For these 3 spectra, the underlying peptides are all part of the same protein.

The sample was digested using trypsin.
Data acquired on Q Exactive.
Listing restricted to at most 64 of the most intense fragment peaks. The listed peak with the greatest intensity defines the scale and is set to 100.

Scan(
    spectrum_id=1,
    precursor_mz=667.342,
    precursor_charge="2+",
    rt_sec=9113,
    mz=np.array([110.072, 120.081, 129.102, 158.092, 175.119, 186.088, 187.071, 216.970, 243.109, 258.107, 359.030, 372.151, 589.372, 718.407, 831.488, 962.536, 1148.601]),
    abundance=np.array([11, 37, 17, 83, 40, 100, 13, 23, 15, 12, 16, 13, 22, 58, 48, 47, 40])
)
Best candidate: NAGEMIESLTLR, probability 99%
Fragment ions:
a2 158.092
y1 175.119
b2 186.088
internal-GE 187.071
b3 243.109
internal-AGE 258.107
b4 372.151
y5 589.372
y6 718.407
y7 831.488
y8 962.536
y10 1148.601

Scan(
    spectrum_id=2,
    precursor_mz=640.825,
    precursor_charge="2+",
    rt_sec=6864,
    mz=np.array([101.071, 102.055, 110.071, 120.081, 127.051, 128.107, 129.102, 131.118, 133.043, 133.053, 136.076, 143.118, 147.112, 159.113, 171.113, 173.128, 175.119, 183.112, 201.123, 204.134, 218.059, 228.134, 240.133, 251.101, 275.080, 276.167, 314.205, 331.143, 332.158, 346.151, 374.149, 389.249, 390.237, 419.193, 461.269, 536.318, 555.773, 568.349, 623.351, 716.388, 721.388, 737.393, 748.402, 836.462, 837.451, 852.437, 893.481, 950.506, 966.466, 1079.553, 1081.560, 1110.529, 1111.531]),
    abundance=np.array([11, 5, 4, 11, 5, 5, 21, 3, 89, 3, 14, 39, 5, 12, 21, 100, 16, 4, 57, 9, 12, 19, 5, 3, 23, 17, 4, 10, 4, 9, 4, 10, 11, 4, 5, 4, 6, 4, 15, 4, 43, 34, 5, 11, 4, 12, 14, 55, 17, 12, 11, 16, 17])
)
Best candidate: GLC[Carbamidomethyl]GGVNSFITR, probability 99%
Fragment ions:
imm. F 120.081
imm. C(cam) 133.043
a2 143.118
b2 171.113
y1 175.119
internal-C[Carbamidomethyl]GG 275.080
y2 276.167
b3 331.143
internal-C[Carbamidomethyl]GGV 374.149
y3 389.249
y4 536.318
y10++ 555.773
y5 623.351
y6 737.393
y7 836.462
y8 893.481
y9 950.506
y10 1110.529
y10 isotope 1111.531
Likely also present: TVLNMPYASVGK (2+), giving y1 147.112, b2 201.123, y2 204.134, b3 314.205, y4 390.237, y5 461.269, y7 721.388, y9 966.466, y10 1079.553

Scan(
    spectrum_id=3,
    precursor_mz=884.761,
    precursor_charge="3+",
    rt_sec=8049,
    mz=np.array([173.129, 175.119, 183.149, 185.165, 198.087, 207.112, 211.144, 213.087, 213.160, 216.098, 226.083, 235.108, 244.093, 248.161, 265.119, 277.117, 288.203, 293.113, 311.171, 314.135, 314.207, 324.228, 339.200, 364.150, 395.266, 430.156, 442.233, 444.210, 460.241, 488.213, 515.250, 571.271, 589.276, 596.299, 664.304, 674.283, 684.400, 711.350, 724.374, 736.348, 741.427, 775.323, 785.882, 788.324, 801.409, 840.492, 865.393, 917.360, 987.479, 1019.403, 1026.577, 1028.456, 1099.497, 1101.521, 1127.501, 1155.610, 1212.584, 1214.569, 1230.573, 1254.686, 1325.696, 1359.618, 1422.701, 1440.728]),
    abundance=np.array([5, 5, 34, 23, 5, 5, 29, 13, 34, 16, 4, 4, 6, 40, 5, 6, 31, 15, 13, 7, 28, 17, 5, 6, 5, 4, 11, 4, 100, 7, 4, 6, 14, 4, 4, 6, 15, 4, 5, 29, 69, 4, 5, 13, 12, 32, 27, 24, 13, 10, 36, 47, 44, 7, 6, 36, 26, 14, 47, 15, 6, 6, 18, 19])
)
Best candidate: VITPFGGEGENEPLLAYEFEPDTK, probability 99%
Fragment ions:
internal-PL-CO 183.149
a2 185.165
internal-AY-CO 207.112
internal-PL 211.144
internal-PD 213.087
b2 213.160
internal-EN-CO 216.098
internal-EN-H2O 226.083
internal-AY 235.108
internal-EN 244.093
y2 248.161
internal-YE-CO 265.119
internal-EF 277.117
internal-YE 293.113
internal-PDT 314.135
b3 314.207
internal-PLL 324.228
internal-AYE 364.150
internal-PLLA 395.266
internal-EGEN 430.156
y4-H2O 442.233
y4 460.241
internal-PFGGE 488.213
y5-H2O 571.271
y5 589.276
y6 736.348
b8 801.409
y7 865.393
b10 987.479
y8 1028.456
y9 1099.497
b11 1101.521
y10 1212.584
b12 1230.573
y12 1422.701

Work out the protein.
ATP synthase subunit gamma, mitochondrial (THAPSDRAFT_5026, B8C1R6, Thalassiosira pseudonana).

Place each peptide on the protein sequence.
GLCGGVNSFITR (81-92), VITPFGGEGENEPLLAYEFEPDTK (182-205), NAGEMIESLTLR (246-257).

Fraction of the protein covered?
48 of 282 amino acid residues (17%).